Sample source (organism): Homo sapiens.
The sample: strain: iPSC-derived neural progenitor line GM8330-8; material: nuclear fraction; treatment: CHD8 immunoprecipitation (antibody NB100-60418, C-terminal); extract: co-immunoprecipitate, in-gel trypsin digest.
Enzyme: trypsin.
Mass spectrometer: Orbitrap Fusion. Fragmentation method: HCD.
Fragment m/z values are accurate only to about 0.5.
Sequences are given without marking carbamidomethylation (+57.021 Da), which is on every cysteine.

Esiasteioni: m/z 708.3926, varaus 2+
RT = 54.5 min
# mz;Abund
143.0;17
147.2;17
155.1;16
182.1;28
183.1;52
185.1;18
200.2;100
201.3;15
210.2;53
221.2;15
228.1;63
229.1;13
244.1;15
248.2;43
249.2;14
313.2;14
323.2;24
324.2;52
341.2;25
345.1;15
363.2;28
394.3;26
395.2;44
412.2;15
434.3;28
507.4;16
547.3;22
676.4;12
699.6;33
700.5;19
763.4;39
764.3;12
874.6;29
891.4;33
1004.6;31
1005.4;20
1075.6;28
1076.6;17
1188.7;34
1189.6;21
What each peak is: [(147.2, "y1"), (248.2, "y2"), (363.2, "y3"), (434.3, "y4"), (547.3, "y5"), (676.4, "y6"), (763.4, "y7"), (891.4, "y8"), (1004.6, "y9"), (1075.6, "y10"), (1188.7, "y11"), (228.1, "b2"), (341.2, "b3"), (412.2, "b4"), (345.1, "y3-H2O"), (210.2, "b2-H2O"), (323.2, "b3-H2O"), (324.2, "b3-NH3"), (394.3, "b4-H2O"), (395.2, "b4-NH3"), (507.4, "b5-H2O"), (200.2, "a2"), (313.2, "a3"), (699.6, "parent-H2O²⁺"), (764.3, "y7 iso1"), (1005.4, "y9 iso1"), (1076.6, "y10 iso1"), (1189.6, "y11 iso1")]
Top hit: QVLALQSQ(+0.98)LADTK
Confidence in the match: confident
PTMs: deamidation on Q8; Precursor mass error: +2.7 ppm; Backbone bonds with an ion: 11 of 12; Protein: Myosin-10 (MYH10, P35580); Residues: 1365-1377; Measured neutral mass: 1414.771 Da; Stretches of unproven order: Q1-V2